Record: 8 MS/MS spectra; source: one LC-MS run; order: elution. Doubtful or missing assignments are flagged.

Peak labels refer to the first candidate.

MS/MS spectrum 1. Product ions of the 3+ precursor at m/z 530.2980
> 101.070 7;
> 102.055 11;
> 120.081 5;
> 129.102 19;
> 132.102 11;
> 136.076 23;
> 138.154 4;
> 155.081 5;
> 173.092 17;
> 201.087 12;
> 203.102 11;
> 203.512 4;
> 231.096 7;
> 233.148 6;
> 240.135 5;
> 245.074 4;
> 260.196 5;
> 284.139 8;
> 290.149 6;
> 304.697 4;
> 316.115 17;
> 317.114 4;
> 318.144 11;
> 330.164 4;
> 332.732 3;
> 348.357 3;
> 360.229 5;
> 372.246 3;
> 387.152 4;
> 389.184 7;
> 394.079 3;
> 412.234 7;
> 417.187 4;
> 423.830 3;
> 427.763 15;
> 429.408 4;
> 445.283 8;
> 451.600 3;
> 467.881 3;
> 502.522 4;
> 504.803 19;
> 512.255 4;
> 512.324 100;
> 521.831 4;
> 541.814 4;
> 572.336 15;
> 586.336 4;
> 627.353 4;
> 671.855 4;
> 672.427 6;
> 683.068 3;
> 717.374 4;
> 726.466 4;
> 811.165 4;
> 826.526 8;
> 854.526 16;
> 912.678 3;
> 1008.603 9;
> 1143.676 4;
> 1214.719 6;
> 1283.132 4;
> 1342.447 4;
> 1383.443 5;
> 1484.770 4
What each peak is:
mz,ion
132.10,y1+
233.15,y2+
726.47,b6+
854.53,b7+
427.76,b7++
1008.60,b9+
504.80,b9++
586.34,b10++
330.16,y3-NH3+
304.70,b5-NH3++
826.53,a7+
318.14,internal PGY
389.18,internal PGYA
101.07,imm(Q)
136.08,imm(Y)
Likeliest peptide: KVRIQTQPGYANTL
Confidence: 90%
Modified residues: none; Theoretical neutral mass: 1587.8733 Da; Intensity explained: 28%; Bond coverage: 6 of 13

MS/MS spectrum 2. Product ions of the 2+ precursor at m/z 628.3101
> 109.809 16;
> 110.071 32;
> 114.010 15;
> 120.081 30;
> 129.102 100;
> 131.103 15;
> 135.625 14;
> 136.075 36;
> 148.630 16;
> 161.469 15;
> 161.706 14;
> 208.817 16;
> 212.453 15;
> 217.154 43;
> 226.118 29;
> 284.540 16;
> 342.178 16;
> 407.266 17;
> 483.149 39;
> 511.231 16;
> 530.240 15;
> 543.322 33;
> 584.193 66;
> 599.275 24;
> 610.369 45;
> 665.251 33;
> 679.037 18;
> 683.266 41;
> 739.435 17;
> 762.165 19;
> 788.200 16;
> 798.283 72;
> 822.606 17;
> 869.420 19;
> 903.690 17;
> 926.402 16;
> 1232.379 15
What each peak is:
mz,ion
217.15,y2+
483.15,b4+
584.19,b5+
683.27,b6+
798.28,b7+
926.40,b8+
665.25,b6-H2O+
511.23,b9-H2O++
110.07,imm(H)
Likeliest peptide: DDHDTVDKIVV
Confidence: 99%
Modified residues: none; Theoretical neutral mass: 1254.6092 Da; Intensity explained: 36%; Bond coverage: 6 of 10

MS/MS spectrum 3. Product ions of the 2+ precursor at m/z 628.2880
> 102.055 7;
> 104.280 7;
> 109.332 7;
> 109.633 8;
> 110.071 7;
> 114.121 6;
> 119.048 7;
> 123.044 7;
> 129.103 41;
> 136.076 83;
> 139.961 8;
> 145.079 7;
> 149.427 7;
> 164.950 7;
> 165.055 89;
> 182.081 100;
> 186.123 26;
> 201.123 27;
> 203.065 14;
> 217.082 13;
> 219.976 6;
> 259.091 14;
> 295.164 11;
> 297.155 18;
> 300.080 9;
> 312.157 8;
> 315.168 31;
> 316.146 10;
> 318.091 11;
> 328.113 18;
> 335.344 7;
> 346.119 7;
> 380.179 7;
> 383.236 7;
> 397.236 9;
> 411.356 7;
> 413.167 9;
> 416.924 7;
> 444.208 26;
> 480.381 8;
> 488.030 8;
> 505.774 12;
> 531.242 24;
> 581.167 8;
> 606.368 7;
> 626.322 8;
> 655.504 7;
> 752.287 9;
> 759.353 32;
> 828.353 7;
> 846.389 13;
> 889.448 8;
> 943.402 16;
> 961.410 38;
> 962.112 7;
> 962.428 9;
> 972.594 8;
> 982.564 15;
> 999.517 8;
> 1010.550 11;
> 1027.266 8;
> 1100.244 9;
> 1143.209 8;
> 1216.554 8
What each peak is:
mz,ion
182.08,y1+
295.16,y2+
186.12,b2+
315.17,b3+
444.21,b4+
531.24,b5+
759.35,b7+
380.18,b7++
846.39,b8+
961.41,b9+
297.16,b3-H2O+
626.32,b6-H2O+
943.40,b9-H2O+
201.12,internal SL
203.07,internal DS
217.08,internal ES
259.09,internal EE
300.08,internal DSD-H2O
318.09,internal DSD
102.06,imm(E)
136.08,imm(Y)
Likeliest peptide: GKEESLDSDLY
Confidence: 99%
Modified residues: none; Theoretical neutral mass: 1254.5616 Da; Intensity explained: 53%; Bond coverage: 8 of 10

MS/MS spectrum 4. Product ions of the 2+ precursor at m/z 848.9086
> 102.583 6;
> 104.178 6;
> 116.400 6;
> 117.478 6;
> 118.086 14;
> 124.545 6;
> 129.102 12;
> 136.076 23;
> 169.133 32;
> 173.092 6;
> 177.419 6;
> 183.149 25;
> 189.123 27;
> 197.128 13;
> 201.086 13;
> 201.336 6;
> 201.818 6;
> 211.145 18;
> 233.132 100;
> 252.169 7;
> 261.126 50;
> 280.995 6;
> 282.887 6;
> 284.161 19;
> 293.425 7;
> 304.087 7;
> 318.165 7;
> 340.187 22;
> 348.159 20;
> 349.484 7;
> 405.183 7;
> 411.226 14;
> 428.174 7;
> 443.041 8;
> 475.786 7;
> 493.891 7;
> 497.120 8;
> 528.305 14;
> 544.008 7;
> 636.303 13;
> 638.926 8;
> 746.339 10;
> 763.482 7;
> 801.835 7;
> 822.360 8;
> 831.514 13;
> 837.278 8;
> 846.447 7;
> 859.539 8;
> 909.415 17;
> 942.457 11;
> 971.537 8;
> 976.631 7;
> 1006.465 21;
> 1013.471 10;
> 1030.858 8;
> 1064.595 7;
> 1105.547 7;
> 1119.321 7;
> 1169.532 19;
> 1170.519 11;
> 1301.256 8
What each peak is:
mz,ion
118.09,y1+
189.12,y2+
318.17,y3+
528.31,y5+
261.13,b2+
348.16,b3+
405.18,b4+
1006.47,b10+
1169.53,b11+
197.13,b2-CH4SO+
284.16,b3-CH4SO+
942.46,b10-CH4SO+
746.34,b14-NH3++
233.13,a2+
340.19,internal PLE
411.23,internal PLEA
136.08,imm(Y)
Likeliest peptide: M(ox)LSGETAKGDYPLEAV
Confidence: 99%
Modified residues: oxidation on M1; Theoretical neutral mass: 1695.8026 Da; Intensity explained: 49%; Bond coverage: 8 of 15

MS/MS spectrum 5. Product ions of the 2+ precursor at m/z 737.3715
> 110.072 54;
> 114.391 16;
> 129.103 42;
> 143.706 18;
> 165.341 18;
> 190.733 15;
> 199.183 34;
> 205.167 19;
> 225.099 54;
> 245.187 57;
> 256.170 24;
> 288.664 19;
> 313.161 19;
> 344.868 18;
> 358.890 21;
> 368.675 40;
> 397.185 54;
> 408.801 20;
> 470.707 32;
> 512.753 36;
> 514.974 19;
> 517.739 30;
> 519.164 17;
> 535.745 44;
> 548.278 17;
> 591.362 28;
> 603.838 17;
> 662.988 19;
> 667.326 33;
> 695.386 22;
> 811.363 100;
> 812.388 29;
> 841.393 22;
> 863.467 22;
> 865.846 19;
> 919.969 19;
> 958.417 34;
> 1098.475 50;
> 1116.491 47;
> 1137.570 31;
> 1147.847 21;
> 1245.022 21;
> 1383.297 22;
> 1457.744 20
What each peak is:
mz,ion
245.19,y2+
225.10,b2+
667.33,b8+
811.36,b10+
958.42,b11+
1116.49,b13+
368.68,b9-H2O++
397.19,b10-H2O++
470.71,b11-H2O++
1098.48,b13-H2O+
110.07,imm(H)
Likeliest peptide: HSLGGGTGSGM(ox)GTLLI
Confidence: 45%
Other possibilities: HSLGGGTGSGM(ox)GTLLL (45%)
I/L variants: identical fragment masses.

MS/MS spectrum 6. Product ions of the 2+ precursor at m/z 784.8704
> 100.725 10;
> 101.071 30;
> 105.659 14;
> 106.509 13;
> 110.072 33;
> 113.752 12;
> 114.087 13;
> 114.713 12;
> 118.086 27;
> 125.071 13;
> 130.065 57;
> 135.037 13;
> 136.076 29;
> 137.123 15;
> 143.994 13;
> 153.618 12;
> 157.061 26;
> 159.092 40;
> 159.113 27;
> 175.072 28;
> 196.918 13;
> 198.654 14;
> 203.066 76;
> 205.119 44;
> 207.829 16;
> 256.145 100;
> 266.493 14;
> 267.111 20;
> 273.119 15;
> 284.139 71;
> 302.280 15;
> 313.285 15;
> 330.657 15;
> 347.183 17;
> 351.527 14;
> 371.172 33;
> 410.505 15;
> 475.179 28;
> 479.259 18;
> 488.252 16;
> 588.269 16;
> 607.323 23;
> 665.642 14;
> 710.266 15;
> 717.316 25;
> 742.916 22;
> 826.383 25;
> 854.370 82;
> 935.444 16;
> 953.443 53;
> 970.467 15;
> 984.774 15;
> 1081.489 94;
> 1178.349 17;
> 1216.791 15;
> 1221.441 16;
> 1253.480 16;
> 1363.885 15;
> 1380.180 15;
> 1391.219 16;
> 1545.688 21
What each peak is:
mz,ion
118.09,y1+
205.12,y2+
488.25,y4+
203.07,b2+
475.18,b5+
588.27,b6+
717.32,b7+
854.37,b8+
953.44,b9+
1081.49,b10+
175.07,a2+
273.12,internal SGQ
371.17,internal PWS
479.26,internal LEHV
101.07,imm(Q)
110.07,imm(H)
159.09,imm(W)
Likeliest peptide: SDSGQLEHVQPWSV
Confidence: 99%
Modified residues: none; Theoretical neutral mass: 1567.7267 Da; Intensity explained: 42%; Bond coverage: 9 of 13

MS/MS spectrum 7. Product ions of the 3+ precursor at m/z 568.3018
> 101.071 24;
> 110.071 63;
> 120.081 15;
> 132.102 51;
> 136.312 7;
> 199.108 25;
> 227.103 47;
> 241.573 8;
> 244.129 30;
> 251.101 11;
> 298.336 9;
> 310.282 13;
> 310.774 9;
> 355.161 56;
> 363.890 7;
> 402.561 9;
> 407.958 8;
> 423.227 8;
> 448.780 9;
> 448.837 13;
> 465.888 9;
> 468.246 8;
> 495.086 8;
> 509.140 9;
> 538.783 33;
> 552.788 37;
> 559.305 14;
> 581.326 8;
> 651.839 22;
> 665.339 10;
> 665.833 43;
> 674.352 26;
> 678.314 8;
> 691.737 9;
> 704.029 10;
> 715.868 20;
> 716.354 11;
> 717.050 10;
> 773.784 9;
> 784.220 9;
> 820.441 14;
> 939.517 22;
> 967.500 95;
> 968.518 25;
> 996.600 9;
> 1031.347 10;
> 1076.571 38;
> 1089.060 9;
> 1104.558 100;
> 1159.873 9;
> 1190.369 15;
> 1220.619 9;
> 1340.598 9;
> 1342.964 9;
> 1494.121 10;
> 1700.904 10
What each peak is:
mz,ion
132.10,y1+
820.44,b7+
967.50,b8+
1104.56,b9+
552.79,b9++
665.83,b11++
581.33,y5-H2O+
1076.57,a9+
355.16,internal PEQ
468.25,internal PEQL
101.07,imm(Q)
110.07,imm(H)
120.08,imm(F)
Likeliest peptide: TGTYRQLFHPEQLI
Confidence: 90%
Modified residues: none; Theoretical neutral mass: 1701.8839 Da; Intensity explained: 49%; Bond coverage: 5 of 13

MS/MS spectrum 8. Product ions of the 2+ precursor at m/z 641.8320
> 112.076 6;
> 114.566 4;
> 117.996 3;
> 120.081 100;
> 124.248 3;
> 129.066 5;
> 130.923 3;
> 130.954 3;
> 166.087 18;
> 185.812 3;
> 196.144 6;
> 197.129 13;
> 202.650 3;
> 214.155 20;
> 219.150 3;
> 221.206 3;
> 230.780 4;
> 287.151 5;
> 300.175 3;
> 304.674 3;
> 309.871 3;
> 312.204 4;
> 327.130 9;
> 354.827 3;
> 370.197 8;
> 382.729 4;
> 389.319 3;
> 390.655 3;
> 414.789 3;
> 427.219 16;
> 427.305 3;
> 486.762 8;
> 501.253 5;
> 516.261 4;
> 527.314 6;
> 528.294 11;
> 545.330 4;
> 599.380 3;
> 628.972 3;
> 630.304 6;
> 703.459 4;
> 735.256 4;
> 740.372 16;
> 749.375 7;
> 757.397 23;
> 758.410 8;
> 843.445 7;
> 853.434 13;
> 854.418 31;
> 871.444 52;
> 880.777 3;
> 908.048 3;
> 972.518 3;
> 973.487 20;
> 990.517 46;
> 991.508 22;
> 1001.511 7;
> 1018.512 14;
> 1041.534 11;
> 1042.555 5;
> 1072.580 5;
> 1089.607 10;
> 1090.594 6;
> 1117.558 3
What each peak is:
mz,ion
166.09,y1+
1041.53,y8+
545.33,b4+
757.40,b6+
871.44,b7+
1018.51,b8+
1117.56,b9+
527.31,b4-H2O+
528.29,b4-NH3+
740.37,b6-NH3+
370.20,b6-H2O++
853.43,b7-H2O+
854.42,b7-NH3+
427.22,b7-H2O++
501.25,b8-NH3++
214.16,a2+
843.45,a7+
990.52,a8+
327.13,internal PDN
516.26,internal FRPD
120.08,imm(F)
Likeliest peptide: QIFRPDNFVF
Confidence: 99%
Modified residues: none; Theoretical neutral mass: 1281.6506 Da; Intensity explained: 65%; Bond coverage: 6 of 9

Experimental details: organism=Homo sapiens. The study profiles HLA class I and class II (HLA-DR) ligandomes of primary acute myeloid leukemia tumor samples and two AML cell lines to look for endogenous neoantigens from recurrent shared mutations such as NPM1. Thirteen patient PBMC samples were each measured three times with complementary acquisition methods on an Orbitrap Elite, and the cell lines were measured on a Fusion Lumos. Conditions of this sample: material: peripheral blood mononuclear cells; clinical group: acute myeloid leukemia; extract: HLA-bound peptides (immunoprecipitation). Take into account that no protease digestion was applied to these peptides. Fragmentation mode: HCD.